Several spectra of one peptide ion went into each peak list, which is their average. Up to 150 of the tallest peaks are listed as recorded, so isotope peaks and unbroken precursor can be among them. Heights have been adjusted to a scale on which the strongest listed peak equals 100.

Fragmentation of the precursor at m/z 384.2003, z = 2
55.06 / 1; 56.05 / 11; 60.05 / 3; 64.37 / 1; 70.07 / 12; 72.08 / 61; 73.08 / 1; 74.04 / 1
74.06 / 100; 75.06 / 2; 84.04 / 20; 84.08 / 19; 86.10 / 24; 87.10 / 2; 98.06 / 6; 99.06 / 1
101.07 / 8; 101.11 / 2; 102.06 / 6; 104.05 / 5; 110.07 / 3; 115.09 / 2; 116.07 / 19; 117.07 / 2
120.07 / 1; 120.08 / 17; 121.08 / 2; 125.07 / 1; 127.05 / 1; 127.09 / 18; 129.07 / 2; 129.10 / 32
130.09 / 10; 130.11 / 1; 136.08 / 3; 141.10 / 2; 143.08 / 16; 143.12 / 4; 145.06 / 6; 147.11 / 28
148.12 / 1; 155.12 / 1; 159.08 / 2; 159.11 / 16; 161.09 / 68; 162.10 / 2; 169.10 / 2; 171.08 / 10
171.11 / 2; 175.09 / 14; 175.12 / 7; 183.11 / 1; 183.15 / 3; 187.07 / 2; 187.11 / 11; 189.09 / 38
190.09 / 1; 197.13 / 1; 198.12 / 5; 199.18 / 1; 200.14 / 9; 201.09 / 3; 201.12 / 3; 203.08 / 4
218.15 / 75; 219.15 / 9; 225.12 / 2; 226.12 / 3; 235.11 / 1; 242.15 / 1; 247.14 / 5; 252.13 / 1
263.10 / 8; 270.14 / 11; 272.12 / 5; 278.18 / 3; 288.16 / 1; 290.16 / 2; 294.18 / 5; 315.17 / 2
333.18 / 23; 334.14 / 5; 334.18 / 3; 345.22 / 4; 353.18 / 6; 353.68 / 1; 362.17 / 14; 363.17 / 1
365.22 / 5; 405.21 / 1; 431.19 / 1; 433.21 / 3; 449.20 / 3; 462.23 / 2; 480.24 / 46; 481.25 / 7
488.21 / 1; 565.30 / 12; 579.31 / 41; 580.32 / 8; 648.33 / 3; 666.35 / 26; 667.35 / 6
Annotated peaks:
mz,ion
60.05,S immonium
72.08,V immonium
73.08,V immonium iso1
74.06,a1
75.06,a1 iso1
84.08,K-NH3 immonium
101.11,K immonium
120.08,F immonium
121.08,F immonium iso1
129.10,y1-H2O
130.09,y1-NH3
130.11,y1-H2O iso1
147.11,y1
148.12,y1 iso1
159.08,int(DA-CO)
159.11,int(SV-CO)
161.09,a2
162.10,a2 iso1
169.10,int(SV-H2O)
171.08,b2-H2O
187.07,int(DA)
187.11,int(SV)
189.09,b2
190.09,b2 iso1
200.14,y2-H2O
201.12,y2-NH3
218.15,y2
219.15,int(VF-CO)
235.11,int(FD-CO)
247.14,int(VF)
263.10,int(FD)
270.14,b3-H2O
288.16,b3
290.16,y5^2
315.17,y3-H2O
333.18,y3
334.14,int(FDA)
334.18,int(SVF)
362.17,int(VFD)
363.17,int(VFD) iso1
433.21,int(VFDA)
449.20,int(SVFD)
462.23,y4-H2O
480.24,y4
481.25,y4 iso1
579.31,y5
580.32,y5 iso1
648.33,y6-H2O
666.35,y6
667.35,y6 iso1
Candidate sequences:
  TSVFDAK: near certain
Mods: none
Monoisotopic mass: 766.3861 Da
Organism: Escherichia coli
Residues whose order the peaks leave open: none

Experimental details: Organism of origin: Escherichia coli. The fragments were produced by HCD.